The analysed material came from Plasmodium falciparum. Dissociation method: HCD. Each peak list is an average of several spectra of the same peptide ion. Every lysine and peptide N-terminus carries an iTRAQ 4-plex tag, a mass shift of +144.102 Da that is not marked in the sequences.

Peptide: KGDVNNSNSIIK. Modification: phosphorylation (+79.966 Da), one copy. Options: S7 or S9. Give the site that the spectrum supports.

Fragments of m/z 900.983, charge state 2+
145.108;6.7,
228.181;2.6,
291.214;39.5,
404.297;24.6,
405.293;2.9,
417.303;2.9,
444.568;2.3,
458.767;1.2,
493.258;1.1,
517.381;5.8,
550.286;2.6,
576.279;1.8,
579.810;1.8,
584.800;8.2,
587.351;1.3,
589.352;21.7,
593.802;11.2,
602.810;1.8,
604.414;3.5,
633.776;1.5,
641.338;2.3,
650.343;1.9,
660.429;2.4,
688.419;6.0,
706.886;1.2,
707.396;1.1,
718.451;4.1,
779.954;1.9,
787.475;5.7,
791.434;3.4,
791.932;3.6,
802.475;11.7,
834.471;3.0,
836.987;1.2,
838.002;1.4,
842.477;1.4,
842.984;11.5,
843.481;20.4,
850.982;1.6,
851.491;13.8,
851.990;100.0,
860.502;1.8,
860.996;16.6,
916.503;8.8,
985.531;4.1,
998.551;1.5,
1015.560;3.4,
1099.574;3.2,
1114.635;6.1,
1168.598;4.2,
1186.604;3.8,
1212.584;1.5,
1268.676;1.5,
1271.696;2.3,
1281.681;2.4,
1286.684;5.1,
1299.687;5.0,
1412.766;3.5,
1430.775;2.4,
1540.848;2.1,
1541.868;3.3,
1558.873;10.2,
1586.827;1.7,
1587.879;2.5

The site is S7: KGDVNNS(ph)NSIIK. A modification at S7 accounts for y4 at 604.414 and y5 at 718.451, whereas one at S9 does not.

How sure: 0.99
Labelled peaks: y1 (291.214), y2 (404.297), y3 (517.381), y4 (604.414), y5 (718.451), b1 (417.303), b3 (589.352), b4 (688.419), b6 (916.503), y6-H3PO4 (787.475), y8-H3PO4 (1015.560), y9-H3PO4 (1114.635), y11-H3PO4 (1286.684), b7-H3PO4 (985.531), b8-H3PO4 (1099.574), b8-H3PO4++ (550.286), b9-H3PO4 (1186.604), b9-H3PO4++ (593.802), b10-H3PO4 (1299.687), b10-H3PO4++ (650.343), b11-H3PO4 (1412.766), b11-H3PO4++ (706.886), a4 (660.429), precursor-H3PO4++ (851.990), whole tag (145.108), y2 M+1 (405.293), b11-H3PO4++ M+1 (707.396)